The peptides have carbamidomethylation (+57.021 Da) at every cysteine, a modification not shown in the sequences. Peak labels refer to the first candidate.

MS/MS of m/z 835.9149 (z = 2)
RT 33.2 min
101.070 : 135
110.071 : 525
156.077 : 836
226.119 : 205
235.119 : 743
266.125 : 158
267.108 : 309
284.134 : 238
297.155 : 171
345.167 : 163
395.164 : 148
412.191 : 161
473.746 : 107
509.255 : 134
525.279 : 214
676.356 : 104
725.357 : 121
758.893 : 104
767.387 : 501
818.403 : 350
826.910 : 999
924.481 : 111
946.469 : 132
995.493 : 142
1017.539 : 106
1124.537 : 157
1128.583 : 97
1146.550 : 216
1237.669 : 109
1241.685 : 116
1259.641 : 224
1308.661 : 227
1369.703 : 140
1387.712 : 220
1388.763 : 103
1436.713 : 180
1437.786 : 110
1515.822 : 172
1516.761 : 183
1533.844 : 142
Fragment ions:
101.070 → immonium Q
110.071 → immonium H
156.077 → y1
226.119 → internal PQ
235.119 → b2
266.125 → y2-H2O
267.108 → y2-NH3
284.134 → y2
297.155 → internal PQA
345.167 → b3-H2O
395.164 → y3-NH3
412.191 → y3
473.746 → b9 2+
509.255 → b10 2+
525.279 → y4
725.357 → y6
767.387 → y14 2+
818.403 → b8
826.910 → p-H2O 2+
946.469 → b9
995.493 → y9
1124.537 → y10
1146.550 → b11
1259.641 → b12
1308.661 → y12
1369.703 → b13-H2O
1387.712 → b13
1436.713 → y13
1516.761 → y14-NH3
Peptide: HPQALEAAQAELQQH - 0.99
Modifications: none | Mass error: -1.2 ppm | Intensity explained: 86% | Protein match: Fatty acid synthase (FASN, P49327) | Species: Homo sapiens

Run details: Sample origin: Homo sapiens. Fragmentation by HCD.